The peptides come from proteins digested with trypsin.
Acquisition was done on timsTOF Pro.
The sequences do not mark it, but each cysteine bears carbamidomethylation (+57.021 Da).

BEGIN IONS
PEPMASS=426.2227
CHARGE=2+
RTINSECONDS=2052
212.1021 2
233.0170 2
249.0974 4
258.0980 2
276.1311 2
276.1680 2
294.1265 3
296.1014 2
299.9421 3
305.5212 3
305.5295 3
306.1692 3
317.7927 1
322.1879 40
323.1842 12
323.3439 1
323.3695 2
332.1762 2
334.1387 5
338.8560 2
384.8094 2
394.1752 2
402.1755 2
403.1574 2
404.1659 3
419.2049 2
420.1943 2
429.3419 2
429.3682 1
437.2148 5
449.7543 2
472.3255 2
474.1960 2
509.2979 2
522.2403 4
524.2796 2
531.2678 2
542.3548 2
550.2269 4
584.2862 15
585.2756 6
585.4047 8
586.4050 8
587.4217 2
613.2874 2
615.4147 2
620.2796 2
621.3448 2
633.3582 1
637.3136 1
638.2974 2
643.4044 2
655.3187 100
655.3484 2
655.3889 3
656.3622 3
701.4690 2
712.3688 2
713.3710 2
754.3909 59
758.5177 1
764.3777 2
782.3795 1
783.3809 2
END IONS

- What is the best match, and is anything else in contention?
  1. PVAFDFR (99%)

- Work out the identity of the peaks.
  322.1879 y2 +FR; 437.2148 y3 +D; 584.2862 y4 +F; 655.3187 y5 +A; 754.3909 y6 +V; 419.2049 y3-H2O; 420.1943 y3-NH3; 637.3136 y5-H2O; 638.2974 y5-NH3; 334.1387 internal AFD

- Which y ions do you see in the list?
  y2, y3, y4, y5 and y6.

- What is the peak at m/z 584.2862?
  What appears at m/z 584.2862 is y4, namely the last 4 residues (FDFR), charge 1+.

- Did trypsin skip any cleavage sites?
  No missed cleavages.

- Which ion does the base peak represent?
  m/z 655.3187 is assigned as y5, that is, the last 5 residues (AFDFR), charge 1+.